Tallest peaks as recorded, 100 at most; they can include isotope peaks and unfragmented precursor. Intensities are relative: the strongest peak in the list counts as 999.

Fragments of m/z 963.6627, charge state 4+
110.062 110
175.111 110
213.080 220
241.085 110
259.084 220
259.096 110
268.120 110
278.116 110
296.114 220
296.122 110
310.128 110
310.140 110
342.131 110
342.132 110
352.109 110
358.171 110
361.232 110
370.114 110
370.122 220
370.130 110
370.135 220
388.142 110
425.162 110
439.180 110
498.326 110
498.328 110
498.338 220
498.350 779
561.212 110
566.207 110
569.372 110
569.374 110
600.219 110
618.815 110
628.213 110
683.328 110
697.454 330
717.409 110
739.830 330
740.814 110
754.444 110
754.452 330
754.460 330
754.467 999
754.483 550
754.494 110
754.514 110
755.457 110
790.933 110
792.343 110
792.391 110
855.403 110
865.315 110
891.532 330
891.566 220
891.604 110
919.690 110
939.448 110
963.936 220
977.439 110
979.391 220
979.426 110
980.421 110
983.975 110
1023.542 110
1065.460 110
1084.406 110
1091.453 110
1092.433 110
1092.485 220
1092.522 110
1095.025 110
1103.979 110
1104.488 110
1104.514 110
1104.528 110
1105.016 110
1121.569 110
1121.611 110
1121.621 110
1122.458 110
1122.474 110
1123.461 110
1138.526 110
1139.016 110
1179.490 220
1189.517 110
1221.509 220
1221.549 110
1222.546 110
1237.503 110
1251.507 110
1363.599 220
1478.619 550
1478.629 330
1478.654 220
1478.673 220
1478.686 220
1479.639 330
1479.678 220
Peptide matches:
1) IGADGYREDDEAADPT(+79.97)EEEEVDEDDDHGGAAPIIR, 90%
Molecular formula: C154H232N43O71P
Theoretical neutral mass: 3850.5603 Da
Mass error: +15.9 ppm
Matched intensity: 18%
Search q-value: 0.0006
From protein: Uncharacterized protein (CHLRE_02g087600v5, A0A2K3E133)
Fragment annotation: y4 498.338; y5 569.374; y12^2 618.815; y13^2 683.328; y8 754.460; y9 891.532; b9 977.439; y29^3 1092.433; b10 1092.485; y11-NH3 1104.528; y11 1121.569; y21-H3PO4^2 1138.526; b11 1221.509; b13 1363.599; b14 1478.619

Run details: The sample was sourced from Chlamydomonas reinhardtii. Digested with trypsin. The peptides were measured on TripleTOF 5600.